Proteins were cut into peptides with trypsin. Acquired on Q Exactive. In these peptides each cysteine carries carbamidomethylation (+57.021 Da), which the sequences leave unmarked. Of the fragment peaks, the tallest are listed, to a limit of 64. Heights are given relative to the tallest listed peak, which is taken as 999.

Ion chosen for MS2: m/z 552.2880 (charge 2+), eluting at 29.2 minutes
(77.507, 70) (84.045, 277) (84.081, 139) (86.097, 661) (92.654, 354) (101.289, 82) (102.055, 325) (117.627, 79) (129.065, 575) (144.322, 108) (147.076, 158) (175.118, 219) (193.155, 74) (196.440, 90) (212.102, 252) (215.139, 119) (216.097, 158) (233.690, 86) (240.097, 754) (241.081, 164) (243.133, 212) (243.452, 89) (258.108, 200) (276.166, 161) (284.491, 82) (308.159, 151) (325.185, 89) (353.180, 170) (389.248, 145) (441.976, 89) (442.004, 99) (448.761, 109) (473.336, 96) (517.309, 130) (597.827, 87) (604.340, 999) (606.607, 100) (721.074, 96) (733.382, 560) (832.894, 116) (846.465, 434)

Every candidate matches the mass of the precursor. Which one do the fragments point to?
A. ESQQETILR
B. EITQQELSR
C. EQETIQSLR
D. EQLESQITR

D, namely EQLESQITR. Counting the matched b and y ions gives 1 for A, 2 for B, 3 for C and 8 for D.

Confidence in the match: 0.99
Peak identities: 604.34 = y5; 240.10 = b2-H2O; 86.10 = immonium L/I; 733.38 = y6; 846.47 = y7; 102.06 = a1; 84.05 = immonium E-H2O; 175.12 = y1; 243.13 = internal-LE; 258.11 = b2; 353.18 = b3-H2O; 241.08 = b2-NH3; 276.17 = y2; 216.10 = internal-SQ; 389.25 = y3; 517.31 = y4; 215.14 = internal-IT